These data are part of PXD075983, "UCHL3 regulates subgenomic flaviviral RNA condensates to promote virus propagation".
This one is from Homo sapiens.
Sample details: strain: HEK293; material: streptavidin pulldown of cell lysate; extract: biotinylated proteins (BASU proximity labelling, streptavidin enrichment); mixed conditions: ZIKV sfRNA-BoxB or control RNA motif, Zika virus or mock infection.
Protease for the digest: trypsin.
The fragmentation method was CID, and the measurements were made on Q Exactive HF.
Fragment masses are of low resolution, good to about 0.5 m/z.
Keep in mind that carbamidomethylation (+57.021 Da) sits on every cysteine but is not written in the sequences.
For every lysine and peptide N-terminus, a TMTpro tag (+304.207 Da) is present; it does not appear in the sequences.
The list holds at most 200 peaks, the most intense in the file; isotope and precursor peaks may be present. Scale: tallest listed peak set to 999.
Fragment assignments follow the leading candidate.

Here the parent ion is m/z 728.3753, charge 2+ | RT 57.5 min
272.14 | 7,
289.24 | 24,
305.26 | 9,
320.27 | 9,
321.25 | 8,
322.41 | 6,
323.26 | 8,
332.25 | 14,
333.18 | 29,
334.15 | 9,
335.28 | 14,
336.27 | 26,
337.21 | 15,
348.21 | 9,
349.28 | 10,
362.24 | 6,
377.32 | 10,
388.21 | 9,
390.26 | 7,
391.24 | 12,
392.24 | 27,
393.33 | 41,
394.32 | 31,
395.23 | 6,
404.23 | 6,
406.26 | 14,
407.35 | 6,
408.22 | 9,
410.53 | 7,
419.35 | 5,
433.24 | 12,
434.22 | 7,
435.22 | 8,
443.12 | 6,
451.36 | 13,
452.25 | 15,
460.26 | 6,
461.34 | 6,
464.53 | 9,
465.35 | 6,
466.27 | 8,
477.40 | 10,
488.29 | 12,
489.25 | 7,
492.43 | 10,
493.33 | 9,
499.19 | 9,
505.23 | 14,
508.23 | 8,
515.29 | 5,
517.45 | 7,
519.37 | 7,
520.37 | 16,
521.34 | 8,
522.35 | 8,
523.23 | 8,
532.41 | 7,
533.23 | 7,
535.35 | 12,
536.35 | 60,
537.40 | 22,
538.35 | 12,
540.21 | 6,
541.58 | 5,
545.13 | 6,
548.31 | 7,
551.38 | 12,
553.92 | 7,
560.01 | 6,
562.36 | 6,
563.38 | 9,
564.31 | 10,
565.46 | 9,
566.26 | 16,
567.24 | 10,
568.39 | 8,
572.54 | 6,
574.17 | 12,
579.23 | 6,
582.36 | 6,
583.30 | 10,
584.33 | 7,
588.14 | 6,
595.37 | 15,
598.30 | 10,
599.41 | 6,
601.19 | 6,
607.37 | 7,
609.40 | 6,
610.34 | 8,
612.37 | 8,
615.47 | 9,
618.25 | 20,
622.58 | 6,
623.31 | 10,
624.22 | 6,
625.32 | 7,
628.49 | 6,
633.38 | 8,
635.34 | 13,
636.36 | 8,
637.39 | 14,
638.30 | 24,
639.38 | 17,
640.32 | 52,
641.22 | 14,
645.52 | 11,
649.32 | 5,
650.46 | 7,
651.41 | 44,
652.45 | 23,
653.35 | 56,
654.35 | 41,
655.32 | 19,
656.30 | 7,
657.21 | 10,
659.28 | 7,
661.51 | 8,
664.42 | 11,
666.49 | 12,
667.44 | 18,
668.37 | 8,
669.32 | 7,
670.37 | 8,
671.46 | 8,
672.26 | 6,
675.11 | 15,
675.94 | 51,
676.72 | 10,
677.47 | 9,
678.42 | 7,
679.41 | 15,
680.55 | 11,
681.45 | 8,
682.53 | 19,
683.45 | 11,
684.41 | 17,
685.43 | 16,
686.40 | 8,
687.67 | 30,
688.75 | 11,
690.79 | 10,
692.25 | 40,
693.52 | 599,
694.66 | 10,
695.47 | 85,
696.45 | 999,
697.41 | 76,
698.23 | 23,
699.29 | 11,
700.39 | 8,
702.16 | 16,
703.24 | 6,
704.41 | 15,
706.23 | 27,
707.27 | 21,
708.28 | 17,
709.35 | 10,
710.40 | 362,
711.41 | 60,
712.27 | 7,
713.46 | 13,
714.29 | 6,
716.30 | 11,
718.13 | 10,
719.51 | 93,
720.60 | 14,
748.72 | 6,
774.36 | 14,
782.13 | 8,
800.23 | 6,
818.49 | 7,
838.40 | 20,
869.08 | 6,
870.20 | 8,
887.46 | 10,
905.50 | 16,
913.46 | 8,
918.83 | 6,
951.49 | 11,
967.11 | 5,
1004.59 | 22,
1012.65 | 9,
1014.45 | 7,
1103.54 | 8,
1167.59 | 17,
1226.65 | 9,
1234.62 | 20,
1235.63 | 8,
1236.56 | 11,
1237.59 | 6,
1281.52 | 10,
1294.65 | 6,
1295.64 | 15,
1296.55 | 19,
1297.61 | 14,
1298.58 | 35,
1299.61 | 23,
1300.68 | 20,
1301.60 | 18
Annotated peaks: 289.24 y2, 1004.59 y9, 638.30 b3, 719.51 precursor-H2O²⁺
ID: M(+15.99)VSAEISENR
Confidence: high, 90%
Mods: oxidation on M1
Theoretical neutral mass: 1454.7360 Da
Precursor error: +0.0 ppm
Matched intensity: 3%
Bonds covered: 3 of 9
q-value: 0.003
Stretches of unproven order: V2-S3, A4-E8, N9-R10